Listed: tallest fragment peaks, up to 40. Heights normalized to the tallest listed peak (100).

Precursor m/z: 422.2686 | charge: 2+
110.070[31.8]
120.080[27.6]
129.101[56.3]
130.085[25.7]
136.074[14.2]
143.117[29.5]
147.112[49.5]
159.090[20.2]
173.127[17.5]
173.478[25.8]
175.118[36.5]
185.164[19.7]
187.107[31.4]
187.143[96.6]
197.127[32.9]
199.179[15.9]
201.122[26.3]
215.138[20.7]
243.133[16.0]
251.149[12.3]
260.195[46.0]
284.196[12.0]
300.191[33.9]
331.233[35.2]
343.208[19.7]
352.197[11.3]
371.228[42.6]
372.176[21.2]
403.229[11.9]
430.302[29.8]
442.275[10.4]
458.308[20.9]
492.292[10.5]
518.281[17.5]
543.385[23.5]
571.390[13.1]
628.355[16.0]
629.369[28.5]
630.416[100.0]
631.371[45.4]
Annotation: 129.10 y1-H2O | 130.09 y1-NH3 | 147.11 y1 | 260.20 y2 | 284.20 internal LVA | 300.19 internal VSL | 331.23 y3 | 371.23 internal SLVA | 430.30 y4 | 543.39 y5 | 630.42 y6
Rank 1: GGVSLVALK
Probability: 0.99
Precursor mass error: +0.1 ppm; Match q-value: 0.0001; From protein: Histone H1 (ROHU_026262, A0A498MHP3); Taxon: Labeo rohita

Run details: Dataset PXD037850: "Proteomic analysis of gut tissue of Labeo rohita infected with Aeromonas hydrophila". Sample species: Labeo rohita. Recorded for this sample: material: intestine tissue; treatment: vehicle (PBS injection); time: 48 hours post infection. The enzyme used for digestion was trypsin. Instrument = Orbitrap Fusion; fragmentation = HCD.